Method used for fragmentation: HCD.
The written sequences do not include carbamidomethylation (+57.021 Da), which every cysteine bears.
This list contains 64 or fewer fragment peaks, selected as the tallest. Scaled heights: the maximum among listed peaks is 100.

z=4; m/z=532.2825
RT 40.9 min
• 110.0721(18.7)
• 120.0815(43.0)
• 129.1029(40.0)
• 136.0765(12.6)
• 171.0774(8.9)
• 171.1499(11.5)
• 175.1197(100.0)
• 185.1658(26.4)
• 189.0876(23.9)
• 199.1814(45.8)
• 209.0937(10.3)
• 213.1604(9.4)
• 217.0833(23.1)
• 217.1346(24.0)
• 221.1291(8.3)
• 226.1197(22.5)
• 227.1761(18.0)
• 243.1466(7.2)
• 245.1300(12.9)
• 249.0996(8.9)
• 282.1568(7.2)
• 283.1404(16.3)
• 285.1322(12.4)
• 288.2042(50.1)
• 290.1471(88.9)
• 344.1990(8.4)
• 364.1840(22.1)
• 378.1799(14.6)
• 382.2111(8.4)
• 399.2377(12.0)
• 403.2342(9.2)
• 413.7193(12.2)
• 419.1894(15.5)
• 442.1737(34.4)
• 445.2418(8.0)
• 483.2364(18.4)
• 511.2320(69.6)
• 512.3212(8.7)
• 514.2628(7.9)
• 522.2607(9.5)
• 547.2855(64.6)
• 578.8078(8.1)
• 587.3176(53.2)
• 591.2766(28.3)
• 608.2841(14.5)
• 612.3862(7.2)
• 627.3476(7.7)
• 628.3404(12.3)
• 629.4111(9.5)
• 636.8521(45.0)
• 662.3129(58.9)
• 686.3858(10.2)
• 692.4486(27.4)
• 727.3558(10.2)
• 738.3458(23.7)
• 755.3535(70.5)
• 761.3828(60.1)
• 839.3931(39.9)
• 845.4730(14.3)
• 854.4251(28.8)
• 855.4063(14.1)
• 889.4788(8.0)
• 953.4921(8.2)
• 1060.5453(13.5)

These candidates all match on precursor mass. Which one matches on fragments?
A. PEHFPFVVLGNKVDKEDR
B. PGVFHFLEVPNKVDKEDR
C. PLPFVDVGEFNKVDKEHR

Best fit: A
How many b and y ions match? 18 for A, 8 for B and 1 for C.

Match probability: 99%
Peak identities: Imm-H 110.07, Imm-F 120.08, y(1) 175.12, int VL-CO 185.17, b(2)-H2O 209.09, int VL 213.16, int FP-CO 217.13, int NK 243.15, int FP 245.13, y(2) 290.15, int PFV 344.20, b(6)++ 378.18, int GNKV 399.24, y(3) 419.19, y(7)++ 445.24, a(4) 483.24, b(4) 511.23, y(9)-NH3++ 522.26, y(4) 547.29, y(10)-NH3++ 578.81, y(10)++ 587.32, b(5) 608.28, y(11)-NH3++ 628.34, y(11)++ 636.85, y(5) 662.31, y(12)++ 686.39, a(6) 727.36, b(6) 755.35, y(6) 761.38, b(7) 854.43, y(7) 889.48, b(8) 953.49, y(9) 1060.55